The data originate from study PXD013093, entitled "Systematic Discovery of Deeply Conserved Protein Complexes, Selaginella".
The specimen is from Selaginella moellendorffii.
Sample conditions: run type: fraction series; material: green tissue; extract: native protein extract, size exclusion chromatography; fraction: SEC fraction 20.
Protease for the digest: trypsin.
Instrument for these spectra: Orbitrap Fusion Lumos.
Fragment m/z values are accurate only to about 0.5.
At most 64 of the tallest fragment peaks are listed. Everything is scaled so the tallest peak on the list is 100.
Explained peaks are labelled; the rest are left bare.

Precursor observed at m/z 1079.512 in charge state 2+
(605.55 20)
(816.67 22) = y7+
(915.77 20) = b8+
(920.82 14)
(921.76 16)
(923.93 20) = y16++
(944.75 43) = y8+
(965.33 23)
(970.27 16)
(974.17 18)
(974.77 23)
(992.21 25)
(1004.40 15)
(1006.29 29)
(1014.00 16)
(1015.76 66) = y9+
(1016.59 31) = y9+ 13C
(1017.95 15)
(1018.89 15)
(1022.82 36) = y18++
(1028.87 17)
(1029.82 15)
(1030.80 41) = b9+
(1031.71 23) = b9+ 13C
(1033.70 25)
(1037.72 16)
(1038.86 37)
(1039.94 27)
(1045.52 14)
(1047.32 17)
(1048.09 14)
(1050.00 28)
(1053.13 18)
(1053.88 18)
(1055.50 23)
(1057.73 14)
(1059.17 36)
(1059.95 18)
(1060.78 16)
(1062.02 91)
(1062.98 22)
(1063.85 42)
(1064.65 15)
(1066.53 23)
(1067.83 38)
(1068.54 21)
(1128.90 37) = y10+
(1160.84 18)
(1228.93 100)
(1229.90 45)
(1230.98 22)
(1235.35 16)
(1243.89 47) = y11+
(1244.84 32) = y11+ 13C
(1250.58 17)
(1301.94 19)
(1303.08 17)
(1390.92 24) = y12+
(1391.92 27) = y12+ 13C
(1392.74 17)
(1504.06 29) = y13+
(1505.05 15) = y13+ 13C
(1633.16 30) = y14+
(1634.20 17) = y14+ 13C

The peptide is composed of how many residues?
A total of 19 residues.

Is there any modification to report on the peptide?
No reportable modification.

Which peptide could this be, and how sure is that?
NPTNVELFDIAQSNSEHSR, 0.99